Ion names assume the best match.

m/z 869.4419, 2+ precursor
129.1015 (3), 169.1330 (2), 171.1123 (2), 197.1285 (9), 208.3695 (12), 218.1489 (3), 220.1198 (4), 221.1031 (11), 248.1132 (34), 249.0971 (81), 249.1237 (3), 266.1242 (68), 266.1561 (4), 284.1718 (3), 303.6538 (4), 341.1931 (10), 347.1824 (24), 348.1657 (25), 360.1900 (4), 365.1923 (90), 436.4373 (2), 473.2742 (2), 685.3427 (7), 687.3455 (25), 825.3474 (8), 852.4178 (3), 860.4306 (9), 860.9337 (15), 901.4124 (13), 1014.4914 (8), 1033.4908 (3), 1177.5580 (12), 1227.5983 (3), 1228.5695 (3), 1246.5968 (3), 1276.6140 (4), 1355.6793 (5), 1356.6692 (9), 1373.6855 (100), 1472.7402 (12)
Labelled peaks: 284.17 -> y2, 341.19 -> y3, 685.34 -> y6, 901.41 -> y8, 1014.49 -> y9, 1177.56 -> y10, 1276.61 -> y11, 1373.69 -> y12, 687.35 -> y12²⁺, 1472.74 -> y13, 266.12 -> b2, 365.19 -> b3, 129.10 -> y1-H2O, 1355.68 -> y12-H2O, 1356.67 -> y12-NH3, 248.11 -> b2-H2O, 249.10 -> b2-NH3, 347.18 -> b3-H2O, 348.17 -> b3-NH3, 860.43 -> prec-H2O²⁺, 860.93 -> prec-NH3²⁺, 169.13 -> int. VP-CO, 197.13 -> int. VP, 360.19 -> int. PVY, 473.27 -> int. PVYI
ID: QHVPVYISENMVGHK (confidence 0.99)
Neutral mass: 1736.869 Da

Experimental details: The analysed material came from Burkholderia sp. H5.7(2011). Recorded for this sample: strain: SRS-46; genome: SAMN08567954; material: cells; treatment: uranyl nitrate; dose: 1000 µM uranium; time: 1 day; medium: 4 M medium with 0.04% yeast extract. Proteins were digested with trypsin. The instrument was Q Exactive.